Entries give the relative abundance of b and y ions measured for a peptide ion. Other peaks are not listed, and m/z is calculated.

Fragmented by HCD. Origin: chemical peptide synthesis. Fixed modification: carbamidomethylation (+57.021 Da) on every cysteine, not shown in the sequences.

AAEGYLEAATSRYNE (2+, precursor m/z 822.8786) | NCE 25
1. 143.081, 23 <b2>
2. 148.060, 3 <y1>
3. 262.103, 16 <y2>
4. 272.124, 13 <b3>
5. 329.146, 18 <b4>
6. 425.167, 9 <y3>
7. 492.209, 38 <b5>
8. 581.268, 14 <y4>
9. 605.293, 30 <b6>
10. 610.799, 5 <b12^2>
11. 658.810, 1 <y11^2>
12. 668.300, 32 <y5>
13. 687.320, 1 <y12^2>
14. 734.336, 23 <b7>
15. 749.352, 7 <b14^2>
16. 751.842, 6 <y13^2>
17. 769.348, 59 <y6>
18. 787.360, 6 <y14^2>
19. 805.373, 23 <b8>
20. 840.385, 71 <y7>
21. 876.410, 10 <b9>
22. 911.422, 93 <y8>
23. 977.457, 4 <b10>
24. 1040.464, 100 <y9>
25. 1153.548, 71 <y10>
26. 1220.591, 12 <b12>
27. 1316.612, 10 <y11>
28. 1373.633, 18 <y12>
29. 1383.654, 10 <b13>
30. 1502.676, 3 <y13>

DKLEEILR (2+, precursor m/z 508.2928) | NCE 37
1. 175.119, 23 <y1>
2. 244.129, 21 <b2>
3. 288.203, 6 <y2>
4. 357.213, 14 <b3>
5. 386.732, 1 <y6^2>
6. 401.287, 17 <y3>
7. 421.237, 1 <b7^2>
8. 450.779, 9 <y7^2>
9. 486.256, 2 <b4>
10. 530.330, 32 <y4>
11. 615.298, 1 <b5>
12. 659.372, 85 <y5>
13. 728.383, 1 <b6>
14. 772.456, 100 <y6>
15. 900.551, 1 <y7>

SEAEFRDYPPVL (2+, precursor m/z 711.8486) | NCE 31
1. 132.102, 5 <y1>
2. 217.082, 16 <b2>
3. 231.170, 2 <y2>
4. 288.119, 5 <b3>
5. 328.223, 10 <y3>
6. 417.162, 2 <b4>
7. 418.183, 2 <b7^2>
8. 425.276, 53 <y4>
9. 499.714, 10 <b8^2>
10. 548.241, 33 <b9^2>
11. 596.767, 29 <b10^2>
12. 646.301, 5 <b11^2>
13. 720.331, 3 <b6>
14. 835.358, 34 <b7>
15. 859.467, 3 <y7>
16. 998.421, 100 <b8>
17. 1006.536, 9 <y8>
18. 1095.474, 9 <b9>
19. 1135.578, 6 <y9>
20. 1206.615, 12 <y10>
21. 1291.595, 9 <b11>

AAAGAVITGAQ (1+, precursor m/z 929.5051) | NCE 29
1. 143.081, 1 <b2>
2. 147.076, 13 <y1>
3. 214.119, 1 <b3>
4. 218.114, 6 <y2>
5. 271.140, 15 <b4>
6. 275.135, 9 <y3>
7. 342.177, 57 <b5>
8. 376.183, 27 <y4>
9. 441.246, 100 <b6>
10. 489.267, 29 <y5>
11. 554.330, 26 <b7>
12. 588.335, 4 <y6>
13. 655.377, 10 <b8>
14. 659.372, 1 <y7>
15. 712.399, 8 <b9>
16. 716.394, 1 <y8>
17. 783.436, 6 <b10>
18. 787.431, 2 <y9>
19. 858.468, 1 <y10>